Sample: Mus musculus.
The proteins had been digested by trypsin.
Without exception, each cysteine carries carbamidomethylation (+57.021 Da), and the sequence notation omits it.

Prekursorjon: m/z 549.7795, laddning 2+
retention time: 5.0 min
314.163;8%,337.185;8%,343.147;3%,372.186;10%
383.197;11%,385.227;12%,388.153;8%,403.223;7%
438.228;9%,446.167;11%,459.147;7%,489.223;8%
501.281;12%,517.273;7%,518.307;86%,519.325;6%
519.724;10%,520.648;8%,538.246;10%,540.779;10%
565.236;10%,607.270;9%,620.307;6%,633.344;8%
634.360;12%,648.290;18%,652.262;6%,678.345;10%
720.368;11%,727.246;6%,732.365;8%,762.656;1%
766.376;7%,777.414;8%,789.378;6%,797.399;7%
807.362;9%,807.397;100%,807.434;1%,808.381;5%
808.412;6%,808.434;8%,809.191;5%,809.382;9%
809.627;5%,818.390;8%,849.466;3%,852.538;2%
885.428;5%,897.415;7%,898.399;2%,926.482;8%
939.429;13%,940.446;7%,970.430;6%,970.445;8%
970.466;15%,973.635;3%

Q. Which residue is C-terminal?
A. Arginine, R.

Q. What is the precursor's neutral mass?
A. 1097.544 Da, the result of (m/z minus 1.00728) times 2.

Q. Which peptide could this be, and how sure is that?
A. KYSSDPVFR [0.99]

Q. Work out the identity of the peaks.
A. 501.28 = y4-17; 518.31 = y4; 540.78 = precursor-18^2; 633.34 = y5; 720.37 = y6; 789.38 = y7-18; 807.40 = y7; 970.47 = y8

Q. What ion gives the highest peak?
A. The ion observed at m/z 807.397 is y7. It represents the last 7 residues (SSDPVFR), charge 1+.

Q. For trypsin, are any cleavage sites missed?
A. The number of missed sites is 1: after K1.